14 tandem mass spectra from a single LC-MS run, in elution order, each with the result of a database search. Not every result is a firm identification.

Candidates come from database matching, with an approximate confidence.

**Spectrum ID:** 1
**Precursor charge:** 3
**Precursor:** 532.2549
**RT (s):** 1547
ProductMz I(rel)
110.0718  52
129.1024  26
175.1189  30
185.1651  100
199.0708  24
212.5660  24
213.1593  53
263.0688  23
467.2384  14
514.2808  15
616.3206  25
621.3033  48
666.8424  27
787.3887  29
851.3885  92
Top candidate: M[Oxidation]DTANLTREETAAR - strong, 90%
Elemental formula: C62H107N21O26S; Measured neutral mass: 1593.743 Da
Peaks accounted for:
y_1 +R	175.1189
y_8 2+	467.2384
y_11 2+ +ANL	616.3206
y_12 2+ +T	666.8424
b_2 +M[Oxidation]D	263.0688
b_2-CH4SO	199.0708

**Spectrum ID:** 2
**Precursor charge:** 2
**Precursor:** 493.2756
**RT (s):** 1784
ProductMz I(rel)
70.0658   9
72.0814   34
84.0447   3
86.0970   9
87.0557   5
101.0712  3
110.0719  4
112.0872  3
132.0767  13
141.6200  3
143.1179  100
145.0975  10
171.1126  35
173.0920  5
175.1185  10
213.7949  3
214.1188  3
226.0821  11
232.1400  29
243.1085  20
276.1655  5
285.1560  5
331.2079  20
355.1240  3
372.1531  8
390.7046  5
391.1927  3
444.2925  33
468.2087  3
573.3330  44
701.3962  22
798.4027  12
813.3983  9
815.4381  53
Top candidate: AVNQELVGR - very strong, 99%
Elemental formula: C41H72N14O14; Measured neutral mass: 984.537 Da
Peaks accounted for:
y_1 +R	175.1185
y_2 +G	232.1400
y_3 +V	331.2079
y_4 +L	444.2925
y_5 +E	573.3330
y_6 +Q	701.3962
y_7 +N	815.4381
b_2 +AV	171.1126
b_3 +N	285.1560
y_7-NH3	798.4027
a_2	143.1179
int(VN)	214.1188
int(NQ)	243.1085
int(NQE)	372.1531
imm. V	72.0814
imm. E-H2O	84.0447
imm. L/I	86.0970
imm. N	87.0557
imm. Q	101.0712
imm. R-NH3	112.0872

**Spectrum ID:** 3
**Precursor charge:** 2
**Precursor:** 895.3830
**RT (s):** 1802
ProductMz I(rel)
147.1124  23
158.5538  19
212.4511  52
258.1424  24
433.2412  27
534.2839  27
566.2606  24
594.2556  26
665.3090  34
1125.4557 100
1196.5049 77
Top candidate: [Acetyl]-STPEHASDEEMTSAQK - strong, 90%
Elemental formula: C71H112N20O32S; Measured neutral mass: 1788.751 Da
Peaks accounted for:
y_1 +K	147.1124
y_4 +SAQ	433.2412
y_5 +T	534.2839
y_10	1125.4557
y_11 +A	1196.5049
b_5	594.2556
y_2-NH3	258.1424

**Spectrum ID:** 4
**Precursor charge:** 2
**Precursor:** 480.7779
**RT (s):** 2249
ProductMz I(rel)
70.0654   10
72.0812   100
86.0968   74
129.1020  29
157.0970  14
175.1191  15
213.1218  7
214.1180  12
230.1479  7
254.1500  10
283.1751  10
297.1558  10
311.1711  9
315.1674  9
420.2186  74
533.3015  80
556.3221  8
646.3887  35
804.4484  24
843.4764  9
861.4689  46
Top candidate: VGGTILGTSR - very strong, 99%
Elemental formula: C40H73N13O14; Measured neutral mass: 959.541 Da
Peaks accounted for:
y_1 +R	175.1191
y_4 +GTS	420.2186
y_5 +L	533.3015
y_6 +I	646.3887
y_8 +GT	804.4484
y_9 +G	861.4689
b_2 +VG	157.0970
b_3 +G	214.1180
b_4 +T	315.1674
y_9-H2O	843.4764
b_4-H2O	297.1558
a_2	129.1020
imm. V	72.0812
imm. L/I	86.0968

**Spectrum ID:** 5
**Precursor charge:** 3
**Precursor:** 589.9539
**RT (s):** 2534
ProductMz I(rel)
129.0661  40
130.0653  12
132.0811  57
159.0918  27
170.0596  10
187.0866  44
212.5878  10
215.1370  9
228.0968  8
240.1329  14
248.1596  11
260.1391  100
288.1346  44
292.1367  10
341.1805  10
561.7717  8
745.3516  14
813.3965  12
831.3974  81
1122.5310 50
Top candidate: TWGSLTPGHPEYGHTK - strong, 90%
Elemental formula: C80H114N22O24; Measured neutral mass: 1766.840 Da
Peaks accounted for:
y_2 +TK	248.1596
y_7	831.3974
y_10 +PGH	1122.5310
y_10 2+	561.7717
b_2 +TW	288.1346
y_7-H2O	813.3965
a_2	260.1391
int(LT)	215.1370
imm. W	159.0918

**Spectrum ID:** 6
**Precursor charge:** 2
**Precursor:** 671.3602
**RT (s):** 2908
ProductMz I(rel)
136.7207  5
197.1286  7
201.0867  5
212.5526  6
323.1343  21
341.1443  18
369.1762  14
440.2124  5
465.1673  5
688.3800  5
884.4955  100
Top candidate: EAASVPVIASGGAGR - weak, 60%
Measured neutral mass: 1340.706 Da
Peaks accounted for:
y_8	688.3800
y_10 +PV	884.4955
b_2 +EA	201.0867
b_4-H2O	341.1443
b_5-H2O	440.2124
int(VP)	197.1286

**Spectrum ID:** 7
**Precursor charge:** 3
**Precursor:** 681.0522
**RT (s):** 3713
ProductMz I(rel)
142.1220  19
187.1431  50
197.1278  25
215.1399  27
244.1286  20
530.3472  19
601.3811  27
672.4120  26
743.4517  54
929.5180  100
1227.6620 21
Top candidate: LTVSGIDKQAVGEAAANIRK - strong, 90%
Elemental formula: C87H153N27O29; Measured neutral mass: 2040.135 Da
Peaks accounted for:
y_4	530.3472
y_5 +A	601.3811
y_6 +A	672.4120
y_7 +A	743.4517
y_9 +GE	929.5180
y_12 +QAV	1227.6620
b_2 +LT	215.1399
b_2-H2O	197.1278
a_2	187.1431
int(DK)	244.1286

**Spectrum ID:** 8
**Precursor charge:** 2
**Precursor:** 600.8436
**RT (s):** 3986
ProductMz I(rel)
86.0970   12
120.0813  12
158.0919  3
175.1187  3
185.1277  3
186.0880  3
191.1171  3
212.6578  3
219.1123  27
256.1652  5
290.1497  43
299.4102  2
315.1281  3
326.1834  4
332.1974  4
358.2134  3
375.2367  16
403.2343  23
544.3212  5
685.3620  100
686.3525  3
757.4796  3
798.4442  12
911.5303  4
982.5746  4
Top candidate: FAALIPSGTPAR - strong, 90%
Elemental formula: C55H89N15O15; Measured neutral mass: 1199.673 Da
Peaks accounted for:
y_1 +R	175.1187
y_7	685.3620
y_8 +I	798.4442
y_9 +L	911.5303
y_10 +A	982.5746
b_2 +FA	219.1123
b_3 +A	290.1497
b_4 +L	403.2343
y_1-NH3	158.0919
y_3-NH3	326.1834
a_2	191.1171
a_4	375.2367
int(AL)	185.1277
int(AAL)	256.1652
imm. L/I	86.0970
imm. F	120.0813

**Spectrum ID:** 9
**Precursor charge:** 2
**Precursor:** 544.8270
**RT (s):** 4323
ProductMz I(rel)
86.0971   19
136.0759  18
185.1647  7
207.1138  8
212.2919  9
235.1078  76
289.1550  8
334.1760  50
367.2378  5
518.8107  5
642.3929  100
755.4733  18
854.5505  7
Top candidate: YAVIPVGITR - strong, 90%
Elemental formula: C51H85N13O13; Measured neutral mass: 1087.639 Da
Peaks accounted for:
y_6	642.3929
y_7 +I	755.4733
y_8 +V	854.5505
b_2 +YA	235.1078
b_3 +V	334.1760
a_2	207.1138
imm. L/I	86.0971
imm. Y	136.0759

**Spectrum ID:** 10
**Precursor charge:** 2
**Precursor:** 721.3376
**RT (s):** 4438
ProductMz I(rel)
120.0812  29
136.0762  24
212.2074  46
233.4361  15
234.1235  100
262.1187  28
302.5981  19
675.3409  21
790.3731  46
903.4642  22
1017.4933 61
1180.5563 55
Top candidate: NFYNLDENLGSR - strong, 90%
Elemental formula: C62H92N18O22; Measured neutral mass: 1440.661 Da
Peaks accounted for:
y_6	675.3409
y_7 +D	790.3731
y_9 +NL	1017.4933
y_10 +Y	1180.5563
b_2 +NF	262.1187
a_2	234.1235
imm. F	120.0812
imm. Y	136.0762

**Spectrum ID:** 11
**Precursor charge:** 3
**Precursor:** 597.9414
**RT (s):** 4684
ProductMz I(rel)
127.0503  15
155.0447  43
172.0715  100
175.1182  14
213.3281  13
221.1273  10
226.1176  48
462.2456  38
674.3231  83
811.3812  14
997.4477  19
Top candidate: GNVETFFGEHPDTWR - strong, 90%
Elemental formula: C81H110N22O25; Measured neutral mass: 1790.802 Da
Peaks accounted for:
y_1 +R	175.1182
y_3 +TW	462.2456
y_5 +PD	674.3231
y_6 +H	811.3812
y_8 +GE	997.4477
b_2 +GN	172.0715
b_2-NH3	155.0447

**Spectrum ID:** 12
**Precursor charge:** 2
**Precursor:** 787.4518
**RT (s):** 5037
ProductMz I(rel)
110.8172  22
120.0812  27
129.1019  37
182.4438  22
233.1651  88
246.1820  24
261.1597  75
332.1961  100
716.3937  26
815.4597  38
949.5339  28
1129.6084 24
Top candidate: FIALADKVADAAAAVK - strong, 90%
Elemental formula: C72H120N18O21; Measured neutral mass: 1572.889 Da
Peaks accounted for:
y_2 +VK	246.1820
y_8	716.3937
y_9 +V	815.4597
y_12 +ADK	1129.6084
b_2 +FI	261.1597
b_3 +A	332.1961
y_1-H2O	129.1019
a_2	233.1651
imm. F	120.0812

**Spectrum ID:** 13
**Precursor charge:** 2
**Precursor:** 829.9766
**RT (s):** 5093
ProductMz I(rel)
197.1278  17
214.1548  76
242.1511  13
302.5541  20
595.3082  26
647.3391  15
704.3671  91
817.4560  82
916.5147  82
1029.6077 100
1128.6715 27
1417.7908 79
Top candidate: QISTTVLVIGTGGSGLR - strong, 90%
Elemental formula: C71H127N21O24; Measured neutral mass: 1657.939 Da
Peaks accounted for:
y_7	647.3391
y_8 +G	704.3671
y_9 +I	817.4560
y_10 +V	916.5147
y_11 +L	1029.6077
y_12 +V	1128.6715
y_15 +STT	1417.7908
b_2 +QI	242.1511
a_2	214.1548

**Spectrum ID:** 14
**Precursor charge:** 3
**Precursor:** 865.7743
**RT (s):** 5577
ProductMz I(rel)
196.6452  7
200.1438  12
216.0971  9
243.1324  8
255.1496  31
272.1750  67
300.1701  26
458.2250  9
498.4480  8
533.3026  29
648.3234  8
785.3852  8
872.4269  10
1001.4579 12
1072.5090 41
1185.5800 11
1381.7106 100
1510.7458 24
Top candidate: WLETAGVNTLEPVIAESHDGTISR - strong, 90%
Elemental formula: C113H179N31O39; Measured neutral mass: 2594.301 Da
Peaks accounted for:
y_5	533.3026
y_6 +D	648.3234
y_7 +H	785.3852
y_8 +S	872.4269
y_9 +E	1001.4579
y_10 +A	1072.5090
y_11 +I	1185.5800
y_13 +PV	1381.7106
y_14 +E	1510.7458
b_2 +WL	300.1701
a_2	272.1750
int(NT)	216.0971
int(LE)	243.1324
int(NTLE)	458.2250

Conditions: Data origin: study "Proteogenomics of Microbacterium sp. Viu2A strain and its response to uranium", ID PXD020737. Sample species: Microbacterium sp. The sample: strain: Viu2A. Protease used: trypsin. Instrument: Q Exactive HF.